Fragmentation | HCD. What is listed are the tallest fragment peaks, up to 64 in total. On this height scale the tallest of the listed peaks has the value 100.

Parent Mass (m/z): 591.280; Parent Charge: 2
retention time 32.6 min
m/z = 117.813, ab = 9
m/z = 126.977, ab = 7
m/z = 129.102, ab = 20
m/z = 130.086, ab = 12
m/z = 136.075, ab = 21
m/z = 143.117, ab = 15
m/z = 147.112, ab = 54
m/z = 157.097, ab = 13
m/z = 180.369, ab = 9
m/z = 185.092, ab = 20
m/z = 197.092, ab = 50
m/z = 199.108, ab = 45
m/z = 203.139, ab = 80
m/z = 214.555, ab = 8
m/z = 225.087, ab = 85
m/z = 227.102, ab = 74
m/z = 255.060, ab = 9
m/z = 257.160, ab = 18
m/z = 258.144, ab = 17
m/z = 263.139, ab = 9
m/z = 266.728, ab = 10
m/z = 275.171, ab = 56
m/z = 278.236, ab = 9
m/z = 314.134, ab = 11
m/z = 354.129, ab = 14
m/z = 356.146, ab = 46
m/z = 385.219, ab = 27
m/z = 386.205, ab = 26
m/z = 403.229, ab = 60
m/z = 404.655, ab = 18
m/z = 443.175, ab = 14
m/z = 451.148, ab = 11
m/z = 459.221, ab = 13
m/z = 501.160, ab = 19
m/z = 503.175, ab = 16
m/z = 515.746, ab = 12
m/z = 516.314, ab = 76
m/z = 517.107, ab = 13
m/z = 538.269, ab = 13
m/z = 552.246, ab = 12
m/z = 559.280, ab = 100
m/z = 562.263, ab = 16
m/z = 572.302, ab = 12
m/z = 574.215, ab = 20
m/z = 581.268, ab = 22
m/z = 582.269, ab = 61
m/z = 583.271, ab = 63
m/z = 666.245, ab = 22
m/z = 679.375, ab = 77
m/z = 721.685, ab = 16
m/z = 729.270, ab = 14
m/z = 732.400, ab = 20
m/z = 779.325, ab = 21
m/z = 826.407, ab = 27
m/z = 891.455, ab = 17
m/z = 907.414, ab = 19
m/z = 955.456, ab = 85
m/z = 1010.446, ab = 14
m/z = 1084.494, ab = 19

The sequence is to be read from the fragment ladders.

Given a precursor m/z of 591.280 and a charge of 2+, the neutral mass equals 1180.545 Da.

y ions in order from the C-terminus, measured from water plus a proton (19.018):
y1 147.112: +128.094 = K
y2 275.171: +128.059 = Q
y3 403.229: +128.058 = Q
y4 516.314: +113.085 = L/I
y5 679.375: +163.061 = Y
y6 826.407: +147.032 = M(+15.99)
y7 955.456: +129.049 = E
y8 1084.494: +129.038 = E
Taking the last y ion from MH+ leaves 97.06 = P

b ladder, read from the N-terminal end, beginning with a proton (1.007):
b2 227.102: +226.095 = maybe E + P; order not shown
b3 356.146: +129.044 = E
b4 503.175: +147.029 = M(+15.99)
b5 666.245: +163.070 = Y
b6 779.325: +113.080 = L/I
What remains between the final b ion and the whole peptide (MH+, less water)? 384.22 = a gap of unknown composition

The peptide that matches is PEEM[Oxidation]YIQQK, with a calculated mass of 1180.543 Da. Note that the steps do not separate L from I.

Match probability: 99%
Peak annotations: 129.102 = y1-H2O, 130.086 = y1-NH3, 136.075 = immonium Y, 147.112 = y1, 199.108 = a2, 227.102 = b2, 257.160 = y2-H2O, 258.144 = y2-NH3, 275.171 = y2, 356.146 = b3, 385.219 = y3-H2O, 386.205 = y3-NH3, 403.229 = y3, 503.175 = b4, 516.314 = y4, 552.246 = int M[Oxidation]YIQ, 559.280 = precursor-CH4SO++, 582.269 = precursor-H2O++, 666.245 = b5, 679.375 = y5, 779.325 = b6, 826.407 = y6, 891.455 = y7-CH4SO, 955.456 = y7, 1084.494 = y8